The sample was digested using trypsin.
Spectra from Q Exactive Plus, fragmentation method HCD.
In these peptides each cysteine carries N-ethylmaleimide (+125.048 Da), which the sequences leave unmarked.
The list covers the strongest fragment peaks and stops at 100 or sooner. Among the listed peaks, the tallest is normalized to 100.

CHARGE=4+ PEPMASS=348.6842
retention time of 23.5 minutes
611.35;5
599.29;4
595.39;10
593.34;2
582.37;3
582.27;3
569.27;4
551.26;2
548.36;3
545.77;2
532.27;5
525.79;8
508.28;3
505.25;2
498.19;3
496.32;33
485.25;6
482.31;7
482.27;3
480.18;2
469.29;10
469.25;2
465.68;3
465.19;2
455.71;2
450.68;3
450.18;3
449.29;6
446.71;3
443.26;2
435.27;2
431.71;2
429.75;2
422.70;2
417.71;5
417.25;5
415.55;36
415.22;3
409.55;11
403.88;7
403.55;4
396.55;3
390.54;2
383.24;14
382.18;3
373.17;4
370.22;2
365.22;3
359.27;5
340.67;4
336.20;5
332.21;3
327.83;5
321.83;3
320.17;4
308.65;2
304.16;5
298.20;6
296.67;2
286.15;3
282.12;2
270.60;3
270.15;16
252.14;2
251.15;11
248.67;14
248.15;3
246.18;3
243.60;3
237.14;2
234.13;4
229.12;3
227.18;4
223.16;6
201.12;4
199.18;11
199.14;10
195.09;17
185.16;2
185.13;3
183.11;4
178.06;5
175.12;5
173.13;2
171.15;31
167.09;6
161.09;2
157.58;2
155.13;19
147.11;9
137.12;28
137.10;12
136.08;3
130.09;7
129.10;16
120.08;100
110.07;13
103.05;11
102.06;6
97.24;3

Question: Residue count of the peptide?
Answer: 12 residues long.

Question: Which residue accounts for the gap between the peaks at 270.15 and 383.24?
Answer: The spacing of 113.09 matches leucine or isoleucine (L/I), whose residue mass is 113.08.

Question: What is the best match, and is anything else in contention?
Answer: FGHSSEK[+8.0142]EVLDK[+8.0142]
Confidence in the match: 99%
Other contenders: none close

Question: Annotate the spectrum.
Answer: y1 at 155.13, y2 at 270.15, y3 at 383.24, y4 at 482.31, y5 at 611.35, y8++ at 482.27, y9++ at 525.79, y10+++ at 396.55, y11+++ at 415.55, b8++ at 455.71, b9++ at 505.25, y1-H2O at 137.12, y2-H2O at 252.14, y3-H2O at 365.22, y5-H2O at 593.34, y7-H2O++ at 429.75, b8-H2O++ at 446.71, int. GHS at 282.12, imm(E) at 102.06, imm(H) at 110.07, imm(F) at 120.08